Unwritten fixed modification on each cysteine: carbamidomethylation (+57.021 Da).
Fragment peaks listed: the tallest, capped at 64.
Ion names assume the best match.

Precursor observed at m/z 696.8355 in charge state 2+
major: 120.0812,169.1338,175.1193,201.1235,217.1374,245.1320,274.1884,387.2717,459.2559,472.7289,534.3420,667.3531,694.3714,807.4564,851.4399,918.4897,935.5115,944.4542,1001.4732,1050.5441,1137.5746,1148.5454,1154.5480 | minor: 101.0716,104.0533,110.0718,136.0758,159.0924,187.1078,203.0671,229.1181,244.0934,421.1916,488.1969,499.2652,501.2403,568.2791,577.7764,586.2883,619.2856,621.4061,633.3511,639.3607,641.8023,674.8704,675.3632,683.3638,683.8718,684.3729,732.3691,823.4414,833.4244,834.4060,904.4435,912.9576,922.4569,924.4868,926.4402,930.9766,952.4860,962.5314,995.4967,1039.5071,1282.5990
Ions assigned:
immonium M: 104.0533
immonium F: 120.0812
a2: 217.1374
b2: 245.1320
y5: 459.2559
y9++: 472.7289
y10++: 501.2403
y6: 619.2856
y7: 732.3691
y9-H2O: 926.4402
y9: 944.4542
y10: 1001.4732
y11: 1148.5454
Suggested sequence: IMFGPDICGPGTK (99%)
Matched intensity: 22% | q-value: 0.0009 | Termini: one end was not made by the enzyme

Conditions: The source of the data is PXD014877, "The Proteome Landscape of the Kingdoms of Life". The sample: organism: Gallus gallus; fraction: high-pH fraction 7. Protease for the digest: trypsin. Recorded with HCD fragmentation (instrument: Q Exactive).